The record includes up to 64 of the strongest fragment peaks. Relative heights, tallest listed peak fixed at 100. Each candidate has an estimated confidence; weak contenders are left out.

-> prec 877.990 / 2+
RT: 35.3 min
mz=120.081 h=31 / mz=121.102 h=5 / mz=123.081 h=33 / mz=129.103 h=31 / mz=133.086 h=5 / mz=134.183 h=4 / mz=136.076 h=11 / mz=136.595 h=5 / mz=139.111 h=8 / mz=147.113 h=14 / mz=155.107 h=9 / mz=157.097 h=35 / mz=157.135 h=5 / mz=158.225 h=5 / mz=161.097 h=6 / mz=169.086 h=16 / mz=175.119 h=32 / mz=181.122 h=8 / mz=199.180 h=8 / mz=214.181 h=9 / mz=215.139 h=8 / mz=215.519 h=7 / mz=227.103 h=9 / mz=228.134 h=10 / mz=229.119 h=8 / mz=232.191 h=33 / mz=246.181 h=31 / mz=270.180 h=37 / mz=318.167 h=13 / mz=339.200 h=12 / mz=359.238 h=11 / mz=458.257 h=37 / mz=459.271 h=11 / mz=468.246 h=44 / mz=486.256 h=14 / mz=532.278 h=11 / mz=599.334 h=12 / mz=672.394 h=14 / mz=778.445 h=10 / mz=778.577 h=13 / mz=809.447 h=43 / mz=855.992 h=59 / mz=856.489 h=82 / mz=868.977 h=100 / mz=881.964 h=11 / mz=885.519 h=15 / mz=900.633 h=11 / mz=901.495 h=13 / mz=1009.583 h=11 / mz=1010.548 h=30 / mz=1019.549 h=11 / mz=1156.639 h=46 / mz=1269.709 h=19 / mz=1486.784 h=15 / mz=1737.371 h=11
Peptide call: [Carbamyl]-ILSELFTVHTLPDVK (almost certain)
Modified residues: carbamylation on the N-terminus | Elemental formula: C81H131N19O24 | Monoisotopic mass: 1753.9614 Da | Cleavages seen: 10 of 14 | Neutral mass: 1753.965 Da | Residues the ladder does not order: S3-E4, T7-V8, T10-L11, P12-D13
Fragment ions:
120.081	imm F
129.103	a1
147.113	y1
157.097	b1
215.139	internal-TL
246.181	y2
270.180	b2
339.200	b3-H2O
458.257	y4
468.246	b4-H2O
486.256	b4
599.334	b5
672.394	y6
809.447	y7
868.977	p-H2O 2+
1009.583	y9
1156.639	y10
1269.709	y11

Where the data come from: Species sampled: Homo sapiens. HEK293 protein digest; peptides focused on 7 cm IPG strips (pH 3-10 linear or other gradients), strips cut into pieces, peptides eluted and analysed by LC-MS/MS on a Q Exactive. The proteins underwent trypsin digestion. Fragmentation was done with HCD.